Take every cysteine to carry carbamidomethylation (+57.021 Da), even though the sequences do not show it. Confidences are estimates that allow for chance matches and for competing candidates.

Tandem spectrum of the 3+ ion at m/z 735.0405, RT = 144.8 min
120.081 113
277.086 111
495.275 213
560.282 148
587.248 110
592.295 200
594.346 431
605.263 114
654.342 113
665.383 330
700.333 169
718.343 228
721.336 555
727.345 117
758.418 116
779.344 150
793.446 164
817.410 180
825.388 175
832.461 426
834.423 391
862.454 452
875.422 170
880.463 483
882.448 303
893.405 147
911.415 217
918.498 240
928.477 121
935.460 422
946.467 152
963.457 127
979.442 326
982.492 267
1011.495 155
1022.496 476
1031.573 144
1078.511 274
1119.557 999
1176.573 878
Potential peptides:
1. HLMLVAQSFGPSTIEETSQK, firm
Modified residues: none | Mass error: +0.3 ppm | Share of listed intensity explained: 57% | Observed mass: 2202.100 Da
Labelled peaks: F immonium (120.08); b4 (495.28); y10^2+ (560.28); y5 (592.30); b5 (594.35); b6 (665.38); y6 (721.34); b7 (793.45); y7 (834.42); b8-18 (862.45); b8 (880.46); y8 (935.46); y9 (1022.50); y10 (1119.56); y11 (1176.57)

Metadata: The study's record names Homo sapiens and Toxoplasma gondii RH. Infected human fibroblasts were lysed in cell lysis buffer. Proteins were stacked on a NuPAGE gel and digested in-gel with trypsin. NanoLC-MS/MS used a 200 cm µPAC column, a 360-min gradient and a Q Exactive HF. Proteins were cut into peptides with trypsin. Source instrument: Q Exactive HF.